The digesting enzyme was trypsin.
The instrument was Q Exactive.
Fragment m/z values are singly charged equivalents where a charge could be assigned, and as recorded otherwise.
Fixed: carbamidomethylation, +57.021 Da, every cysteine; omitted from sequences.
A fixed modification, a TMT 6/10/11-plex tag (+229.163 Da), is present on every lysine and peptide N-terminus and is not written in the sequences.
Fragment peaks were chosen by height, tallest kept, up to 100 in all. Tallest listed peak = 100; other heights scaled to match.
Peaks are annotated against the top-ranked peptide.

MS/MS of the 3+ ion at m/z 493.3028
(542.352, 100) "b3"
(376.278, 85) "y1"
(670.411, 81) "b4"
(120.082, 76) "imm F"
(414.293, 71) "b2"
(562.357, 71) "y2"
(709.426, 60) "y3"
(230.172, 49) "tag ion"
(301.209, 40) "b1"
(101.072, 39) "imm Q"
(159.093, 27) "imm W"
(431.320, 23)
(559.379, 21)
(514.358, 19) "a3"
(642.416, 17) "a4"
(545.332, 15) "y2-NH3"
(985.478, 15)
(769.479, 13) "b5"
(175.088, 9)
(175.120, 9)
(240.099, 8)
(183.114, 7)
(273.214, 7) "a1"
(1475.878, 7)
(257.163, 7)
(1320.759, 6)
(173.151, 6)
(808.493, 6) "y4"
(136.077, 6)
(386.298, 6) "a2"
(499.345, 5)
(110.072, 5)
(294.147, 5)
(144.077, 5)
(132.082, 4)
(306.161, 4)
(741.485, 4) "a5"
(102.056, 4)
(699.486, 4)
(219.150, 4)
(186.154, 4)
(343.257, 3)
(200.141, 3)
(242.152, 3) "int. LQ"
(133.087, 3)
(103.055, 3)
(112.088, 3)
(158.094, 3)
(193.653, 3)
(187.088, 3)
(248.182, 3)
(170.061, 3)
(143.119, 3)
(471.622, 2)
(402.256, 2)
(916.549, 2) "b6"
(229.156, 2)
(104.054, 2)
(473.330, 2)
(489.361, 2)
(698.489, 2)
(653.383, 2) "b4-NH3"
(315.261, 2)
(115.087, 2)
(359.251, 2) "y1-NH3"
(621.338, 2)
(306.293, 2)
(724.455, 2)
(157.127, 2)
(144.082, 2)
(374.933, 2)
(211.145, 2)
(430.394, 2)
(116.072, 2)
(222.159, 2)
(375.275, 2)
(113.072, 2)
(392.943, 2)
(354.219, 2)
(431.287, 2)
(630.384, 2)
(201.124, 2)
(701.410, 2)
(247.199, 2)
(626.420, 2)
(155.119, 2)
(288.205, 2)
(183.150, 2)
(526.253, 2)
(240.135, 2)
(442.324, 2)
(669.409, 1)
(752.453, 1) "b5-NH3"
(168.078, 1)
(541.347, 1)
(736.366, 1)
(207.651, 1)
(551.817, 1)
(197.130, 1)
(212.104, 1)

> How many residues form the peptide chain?
8 residues.

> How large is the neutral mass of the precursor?
That works out to 1476.887 Da: (m/z − 1.00728) × 3.

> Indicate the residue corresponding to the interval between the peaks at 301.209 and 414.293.
Delta = 113.084; match: leucine or isoleucine (L/I) (residue mass 113.084).

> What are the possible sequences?
ALQQVFWK (near certain)